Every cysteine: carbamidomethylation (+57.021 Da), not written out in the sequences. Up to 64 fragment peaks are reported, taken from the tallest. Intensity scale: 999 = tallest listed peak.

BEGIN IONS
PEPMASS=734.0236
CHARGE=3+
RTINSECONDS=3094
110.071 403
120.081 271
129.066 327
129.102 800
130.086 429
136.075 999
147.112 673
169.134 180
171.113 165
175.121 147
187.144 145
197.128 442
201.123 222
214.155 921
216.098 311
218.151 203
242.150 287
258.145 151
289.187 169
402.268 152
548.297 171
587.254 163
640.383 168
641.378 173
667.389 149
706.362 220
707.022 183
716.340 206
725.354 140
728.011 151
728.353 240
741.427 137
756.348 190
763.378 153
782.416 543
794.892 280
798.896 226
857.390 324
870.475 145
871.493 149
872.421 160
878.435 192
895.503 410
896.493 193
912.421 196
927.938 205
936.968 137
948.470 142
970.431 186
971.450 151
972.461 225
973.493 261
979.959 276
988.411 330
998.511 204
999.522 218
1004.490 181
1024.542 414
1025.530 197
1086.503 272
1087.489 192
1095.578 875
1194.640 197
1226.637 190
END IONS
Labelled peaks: {"y1 +K": 147.112, "y2 +A": 218.151, "y3 +A": 289.187, "y4 +L": 402.268, "y6 +QH": 667.389, "y7 +D": 782.416, "y8 +L": 895.503, "y9 +E": 1024.542, "y10 +A": 1095.578, "y10^2": 548.297, "y11 +V": 1194.640, "y14^2 +DDT": 763.378, "y15^2 +A": 798.896, "y16^2 +M(ox)": 872.421, "y18^2 +SQ": 979.959, "b2 +QI": 242.150, "y1-H2O": 129.102, "y1-NH3": 130.086, "y2-NH3": 201.123, "y17-NH3^2": 927.938, "y18-NH3^2": 971.450, "b5-NH3": 587.254, "b9-H2O": 988.411, "a2": 214.155, "p-NH3^3": 728.353, "internal-VA": 171.113, "internal-SQ": 216.098, "Imm-H": 110.071}
Best hit: QISQM(ox)ADDTVAELDQHLAAK 99%
Modifications: oxidation on M5
Theoretical neutral mass: 2199.0478 Da
Protein match: Ribosome-recycling factor, mitochondrial (Mrrf, Q9D6S7)
Position in protein: 237-256
Residues whose order the peaks leave open: Q1-I2, S3-Q4, D7-T9, Q15-H16

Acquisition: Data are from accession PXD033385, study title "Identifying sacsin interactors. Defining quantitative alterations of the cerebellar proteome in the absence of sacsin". The study covers Homo sapiens and Mus musculus. Sample conditions: strain: C57BL/6; material: cerebellum; genotype: wild type; extract: whole tissue lysate (8 M urea); method: Orbitrap Exploris 480. Cleaved with trypsin. Frag. method: HCD.